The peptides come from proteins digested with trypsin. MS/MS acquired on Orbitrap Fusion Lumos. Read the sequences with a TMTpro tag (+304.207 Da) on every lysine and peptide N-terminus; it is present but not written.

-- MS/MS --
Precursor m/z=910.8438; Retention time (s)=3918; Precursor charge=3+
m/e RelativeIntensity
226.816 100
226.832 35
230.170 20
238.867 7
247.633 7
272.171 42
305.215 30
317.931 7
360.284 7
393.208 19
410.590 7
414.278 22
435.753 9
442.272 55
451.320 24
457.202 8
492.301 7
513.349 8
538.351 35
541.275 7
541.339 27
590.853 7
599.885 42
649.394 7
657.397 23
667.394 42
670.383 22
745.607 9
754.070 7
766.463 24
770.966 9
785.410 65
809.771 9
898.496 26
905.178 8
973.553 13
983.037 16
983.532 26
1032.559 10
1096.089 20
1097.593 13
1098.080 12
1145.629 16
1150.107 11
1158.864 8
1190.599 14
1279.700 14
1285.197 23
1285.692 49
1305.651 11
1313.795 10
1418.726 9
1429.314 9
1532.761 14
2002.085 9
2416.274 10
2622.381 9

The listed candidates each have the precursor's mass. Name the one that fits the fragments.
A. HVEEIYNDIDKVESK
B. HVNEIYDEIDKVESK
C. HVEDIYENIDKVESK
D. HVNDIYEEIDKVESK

Result: C, HVEDIYENIDKVESK.

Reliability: 99%
Fragment matches:
- 451.320: y1
- 538.351: y2
- 667.394: y3
- 766.463: y4
- 599.885: y5 2+
- 1313.795: y6
- 657.397: y6 2+
- 770.966: y8 2+
- 973.553: y11 2+
- 442.272: b1
- 541.339: b2
- 670.383: b3
- 785.410: b4
- 393.208: b4 2+
- 898.496: b5
- 1190.599: b7
- 1532.761: b10
- 983.037: b11 2+
- 1032.559: b12 2+
- 414.278: a1
- 513.349: a2
- 305.215: tag ion
- 983.532: b11 2+ M+1